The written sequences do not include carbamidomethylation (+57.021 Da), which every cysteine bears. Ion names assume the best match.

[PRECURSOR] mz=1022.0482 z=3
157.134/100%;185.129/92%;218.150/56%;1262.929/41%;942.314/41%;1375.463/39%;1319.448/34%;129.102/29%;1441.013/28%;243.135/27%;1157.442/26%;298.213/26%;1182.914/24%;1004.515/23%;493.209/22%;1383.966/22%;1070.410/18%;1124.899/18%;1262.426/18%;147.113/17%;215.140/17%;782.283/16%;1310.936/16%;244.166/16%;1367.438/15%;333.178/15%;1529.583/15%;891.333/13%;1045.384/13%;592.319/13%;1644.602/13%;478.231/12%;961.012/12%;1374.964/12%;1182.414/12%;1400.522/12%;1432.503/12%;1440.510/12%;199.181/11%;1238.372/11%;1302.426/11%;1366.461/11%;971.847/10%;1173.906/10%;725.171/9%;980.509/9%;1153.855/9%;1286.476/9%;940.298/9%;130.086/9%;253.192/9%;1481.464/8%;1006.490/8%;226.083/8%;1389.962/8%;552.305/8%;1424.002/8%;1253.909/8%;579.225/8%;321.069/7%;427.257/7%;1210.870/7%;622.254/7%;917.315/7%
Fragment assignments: a2 = 157.134, b2 = 185.129, y2 = 218.150, y19++ 13C = 1262.929, y7 = 942.314, y21-NH3++ = 1375.463, y20++ = 1319.448, y1-H2O = 129.102, y22++ 13C = 1441.013, internal LE = 243.135, y9 = 1157.442, b3 = 298.213, y18++ 13C = 1182.914, y4 = 493.209, y21++ = 1383.966, y8 = 1070.410, y17++ = 1124.899, y19++ = 1262.426, y1 = 147.113, internal LE-CO = 215.140, y6 = 782.283, y20-NH3++ = 1310.936, y3 = 333.178, y12 = 1529.583, y14++ = 891.333, y13 = 1644.602, y21-H2O++ = 1374.964, y18++ = 1182.414, y11 = 1400.522, y22++ = 1440.510, y18-NH3++ = 1173.906, y10 = 1286.476, y1-NH3 = 130.086, b22++ = 1424.002, y19-NH3++ = 1253.909, y9++ = 579.225, internal CC = 321.069, b4 = 427.257, y5 = 622.254
Proposed peptide: ALLENCDCFCHDENESKCCECDAK - very high, 99%
Modified residues: only the fixed ones | Calculated monoisotopic mass: 3063.1231 Da | Precursor mass error: -0.1 ppm | Matched intensity: 77% | Bonds covered: 20 of 23 | Neutral mass: 3063.123 Da

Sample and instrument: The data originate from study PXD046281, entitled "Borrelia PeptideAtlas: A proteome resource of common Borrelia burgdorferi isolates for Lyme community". organism=Borreliella burgdorferi. Experimental condition: run type: fraction series; strain: B31-5A4; extract: total proteome, high pH reversed-phase fractionation; fraction: fraction 7.